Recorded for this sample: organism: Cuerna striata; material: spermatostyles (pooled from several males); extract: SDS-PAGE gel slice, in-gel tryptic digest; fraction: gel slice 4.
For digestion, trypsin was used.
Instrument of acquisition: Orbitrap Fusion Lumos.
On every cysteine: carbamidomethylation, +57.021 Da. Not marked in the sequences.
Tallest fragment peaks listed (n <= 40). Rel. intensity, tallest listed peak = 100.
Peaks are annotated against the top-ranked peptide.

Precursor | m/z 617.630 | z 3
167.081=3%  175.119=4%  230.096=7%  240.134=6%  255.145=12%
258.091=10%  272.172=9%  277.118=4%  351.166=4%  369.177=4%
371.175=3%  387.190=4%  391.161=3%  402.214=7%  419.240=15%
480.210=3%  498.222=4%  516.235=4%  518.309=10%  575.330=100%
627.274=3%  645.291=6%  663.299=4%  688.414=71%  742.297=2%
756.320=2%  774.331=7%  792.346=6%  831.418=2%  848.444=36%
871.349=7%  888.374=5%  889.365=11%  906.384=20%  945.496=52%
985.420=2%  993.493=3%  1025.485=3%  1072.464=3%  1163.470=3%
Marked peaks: y1 (175.119) | internal PC-28 (230.096) | b2-18 (240.134) | y2-17 (255.145) | internal PC (258.091) | y2 (272.172) | internal EF (277.118) | b3-18 (369.177) | internal PCL (371.175) | b3 (387.190) | internal FEN (391.161) | y3-17 (402.214) | y3 (419.240) | b4-18 (498.222) | b4 (516.235) | y4 (518.309) | y5 (575.330) | b5-18 (645.291) | b5 (663.299) | y6 (688.414) | b6-18 (774.331) | b6 (792.346) | y7-17 (831.418) | y7 (848.444) | b7-18 (888.374) | b7-17 (889.365) | b7 (906.384) | y8 (945.496) | b8-18 (985.420) | b9 (1163.470)
Sequences that fit:
#1 EKEEFENPCLGVFPR - 0.99
PTMs: only the fixed ones
Chemical formula: C82H123N21O26S
Share of listed intensity explained: 93%
Backbone bonds with an ion: 12 of 14
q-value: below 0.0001
Observed mass: 1849.868 Da
Residues the ladder does not order: E1-E3